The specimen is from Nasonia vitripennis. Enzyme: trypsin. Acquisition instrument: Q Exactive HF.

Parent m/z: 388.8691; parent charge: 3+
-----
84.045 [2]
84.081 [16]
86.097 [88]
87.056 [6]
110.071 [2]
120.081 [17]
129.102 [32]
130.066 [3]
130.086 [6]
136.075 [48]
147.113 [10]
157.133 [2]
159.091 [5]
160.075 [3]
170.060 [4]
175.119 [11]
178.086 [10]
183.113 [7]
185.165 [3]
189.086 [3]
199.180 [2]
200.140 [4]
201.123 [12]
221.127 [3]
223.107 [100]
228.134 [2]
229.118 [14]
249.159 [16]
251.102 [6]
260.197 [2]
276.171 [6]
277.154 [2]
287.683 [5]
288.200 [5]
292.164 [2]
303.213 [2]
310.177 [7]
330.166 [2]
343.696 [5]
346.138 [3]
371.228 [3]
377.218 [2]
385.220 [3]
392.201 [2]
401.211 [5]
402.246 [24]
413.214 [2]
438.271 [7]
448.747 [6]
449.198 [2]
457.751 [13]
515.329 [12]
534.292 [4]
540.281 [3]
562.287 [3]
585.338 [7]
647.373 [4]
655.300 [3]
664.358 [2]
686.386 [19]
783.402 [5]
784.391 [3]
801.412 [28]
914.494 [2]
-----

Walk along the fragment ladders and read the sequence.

The 3+ precursor at m/z 388.8691 corresponds to a neutral mass of 1163.585 Da.

y series read C-terminus first; origin at water plus a proton (19.018):
y1 147.113: +128.095 = K
y2 310.177: +163.064 = Y
y3 438.271: +128.094 = K
y4 585.338: +147.067 = F
y5 686.386: +101.048 = T
y6 801.412: +115.026 = D
y7 914.494: +113.082 = L/I
Spacing between the final y ion and MH+: 250.10 = tentatively S + Y, order unknown

These singly charged ions give only part of the sequence: [250.10]LDTFKYK. Read L as L or I.

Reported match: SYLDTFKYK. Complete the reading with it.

The gap of 250.10 is SY, calculated 250.095.
Peptide mass: 1163.586 Da (calculated).

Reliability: 0.99
Peak assignments: y1 147.113, y2 310.177, y3 438.271, y4 585.338, y5 686.386, y5++ 343.696, y6 801.412, y6++ 401.211, y7 914.494, y7++ 457.751, b2 251.102, y1-H2O 129.102, y1-NH3 130.086, y2-H2O 292.164, y6-H2O 783.402, y6-NH3 784.391, y6-H2O++ 392.201, y7-H2O++ 448.747, a2 223.107, internal-LD-CO 201.123, internal-LD 229.118, internal-YL-CO 249.159, internal-FK 276.171, internal-YL 277.154, internal-LDT 330.166, internal-TFK 377.218, internal-TFKY 540.281, immonium K-NH3 84.081, immonium L/I 86.097, immonium F 120.081, immonium Y 136.075
Probable co-eluting peptide: IKEYLINIR/3 at m/z 387.90, with y1 175.119, y2 288.200, b3 371.228, y3 402.246, y4 515.329, b4 534.292, b5 647.373